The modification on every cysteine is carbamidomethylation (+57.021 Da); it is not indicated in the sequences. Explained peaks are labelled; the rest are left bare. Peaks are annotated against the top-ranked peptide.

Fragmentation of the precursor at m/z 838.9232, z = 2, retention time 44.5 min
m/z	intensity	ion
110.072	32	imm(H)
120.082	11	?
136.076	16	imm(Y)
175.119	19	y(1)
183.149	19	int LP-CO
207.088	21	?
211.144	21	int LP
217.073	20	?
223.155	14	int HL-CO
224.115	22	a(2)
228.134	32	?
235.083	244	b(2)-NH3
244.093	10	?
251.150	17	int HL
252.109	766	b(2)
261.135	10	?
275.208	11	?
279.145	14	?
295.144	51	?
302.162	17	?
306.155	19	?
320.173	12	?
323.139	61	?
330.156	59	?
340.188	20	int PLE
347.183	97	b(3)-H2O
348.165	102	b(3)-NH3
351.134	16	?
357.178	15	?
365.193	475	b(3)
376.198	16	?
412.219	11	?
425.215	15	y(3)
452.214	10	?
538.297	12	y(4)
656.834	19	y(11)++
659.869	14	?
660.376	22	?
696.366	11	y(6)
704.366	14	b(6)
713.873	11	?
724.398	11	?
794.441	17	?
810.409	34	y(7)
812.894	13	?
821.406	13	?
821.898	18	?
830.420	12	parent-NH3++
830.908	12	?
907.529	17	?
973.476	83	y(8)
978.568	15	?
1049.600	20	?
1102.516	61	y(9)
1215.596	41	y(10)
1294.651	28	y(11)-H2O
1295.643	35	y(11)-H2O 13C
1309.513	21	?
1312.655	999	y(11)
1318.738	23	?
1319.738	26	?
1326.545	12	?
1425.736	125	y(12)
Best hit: NHLPLEYNSALYSR
Confidence: 99%
Not ruled out: nothing close
Formula: C75H113N21O23
Calculated mass: 1675.8318 Da
Bonds covered: 10 of 13
Taxon: Homo sapiens
Order not shown by the fragments: N1-H2, S9-A10, Y12-S13

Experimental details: Sample origin: Homo sapiens. The method of fragmentation was HCD.